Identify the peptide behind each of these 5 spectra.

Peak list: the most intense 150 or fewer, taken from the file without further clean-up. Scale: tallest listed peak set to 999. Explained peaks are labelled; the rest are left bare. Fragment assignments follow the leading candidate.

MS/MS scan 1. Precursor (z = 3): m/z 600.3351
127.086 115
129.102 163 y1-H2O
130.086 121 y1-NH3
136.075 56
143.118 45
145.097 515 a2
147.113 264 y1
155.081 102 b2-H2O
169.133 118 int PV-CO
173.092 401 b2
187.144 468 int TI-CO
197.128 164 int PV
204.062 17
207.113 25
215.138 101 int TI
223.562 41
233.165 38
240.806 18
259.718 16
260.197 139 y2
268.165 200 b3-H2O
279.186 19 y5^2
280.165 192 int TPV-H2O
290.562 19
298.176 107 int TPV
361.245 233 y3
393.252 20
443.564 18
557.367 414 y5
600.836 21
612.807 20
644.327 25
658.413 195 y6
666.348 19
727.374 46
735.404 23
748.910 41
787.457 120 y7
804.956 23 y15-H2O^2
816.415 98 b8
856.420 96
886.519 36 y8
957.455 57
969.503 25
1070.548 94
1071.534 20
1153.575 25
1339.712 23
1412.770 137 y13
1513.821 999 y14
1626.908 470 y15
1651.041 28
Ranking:
- ATITTRDGPVETPVTIK (confident, 99%)

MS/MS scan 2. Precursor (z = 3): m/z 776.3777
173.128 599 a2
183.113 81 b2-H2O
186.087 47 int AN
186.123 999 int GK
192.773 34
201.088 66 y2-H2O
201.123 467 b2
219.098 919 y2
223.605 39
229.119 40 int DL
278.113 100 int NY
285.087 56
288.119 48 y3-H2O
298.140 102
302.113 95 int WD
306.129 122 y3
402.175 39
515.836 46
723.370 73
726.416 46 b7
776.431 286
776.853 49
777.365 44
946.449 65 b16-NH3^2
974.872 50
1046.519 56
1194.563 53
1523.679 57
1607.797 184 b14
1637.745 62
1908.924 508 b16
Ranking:
- SLGKPKDEFKEANYWDLSAE (fairly confident, 90%)

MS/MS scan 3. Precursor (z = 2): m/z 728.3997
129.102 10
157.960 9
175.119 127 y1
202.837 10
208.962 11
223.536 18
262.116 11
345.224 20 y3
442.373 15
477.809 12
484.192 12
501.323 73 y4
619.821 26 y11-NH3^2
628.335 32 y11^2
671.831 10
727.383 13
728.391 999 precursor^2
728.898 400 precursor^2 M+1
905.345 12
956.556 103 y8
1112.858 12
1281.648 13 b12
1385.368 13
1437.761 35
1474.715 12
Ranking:
- LSSPDVLQDRVAR (fairly confident, 90%)

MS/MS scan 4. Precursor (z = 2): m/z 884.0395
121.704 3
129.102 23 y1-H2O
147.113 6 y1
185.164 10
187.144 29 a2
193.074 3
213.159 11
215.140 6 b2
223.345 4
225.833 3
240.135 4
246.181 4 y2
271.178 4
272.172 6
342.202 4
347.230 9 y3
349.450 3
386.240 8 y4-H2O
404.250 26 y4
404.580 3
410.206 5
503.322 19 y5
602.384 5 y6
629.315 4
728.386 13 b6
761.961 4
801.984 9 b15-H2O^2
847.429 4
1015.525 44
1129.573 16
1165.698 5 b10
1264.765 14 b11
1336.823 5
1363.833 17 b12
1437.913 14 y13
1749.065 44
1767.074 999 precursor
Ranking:
- TIDELRPVKIVVGTVK (fairly confident, 90%)

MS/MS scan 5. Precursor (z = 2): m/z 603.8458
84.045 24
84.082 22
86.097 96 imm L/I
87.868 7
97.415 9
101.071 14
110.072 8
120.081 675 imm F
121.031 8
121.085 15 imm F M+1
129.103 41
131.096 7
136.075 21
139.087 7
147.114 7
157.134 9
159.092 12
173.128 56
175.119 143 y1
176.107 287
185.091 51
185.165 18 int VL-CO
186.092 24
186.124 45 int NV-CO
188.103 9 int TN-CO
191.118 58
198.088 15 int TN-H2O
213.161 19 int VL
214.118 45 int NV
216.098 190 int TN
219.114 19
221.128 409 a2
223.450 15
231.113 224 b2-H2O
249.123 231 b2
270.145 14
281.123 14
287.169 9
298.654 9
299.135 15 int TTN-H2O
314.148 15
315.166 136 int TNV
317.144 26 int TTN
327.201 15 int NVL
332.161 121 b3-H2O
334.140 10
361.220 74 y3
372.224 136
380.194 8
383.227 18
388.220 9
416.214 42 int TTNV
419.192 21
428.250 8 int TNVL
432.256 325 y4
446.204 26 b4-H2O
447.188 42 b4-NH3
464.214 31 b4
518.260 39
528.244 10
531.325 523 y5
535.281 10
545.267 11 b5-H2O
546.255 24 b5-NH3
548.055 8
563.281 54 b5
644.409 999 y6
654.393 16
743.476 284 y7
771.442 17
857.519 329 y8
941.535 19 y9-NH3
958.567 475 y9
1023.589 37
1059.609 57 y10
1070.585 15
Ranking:
- FTTNVLVASVR (confident, 99%)

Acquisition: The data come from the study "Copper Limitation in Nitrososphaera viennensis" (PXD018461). Taxonomy: Nitrososphaera viennensis EN76. Protein digestion was performed with trypsin. Instrument = Q Exactive Plus. Where isotope peaks gave a fragment's charge, it was converted to its singly charged m/z.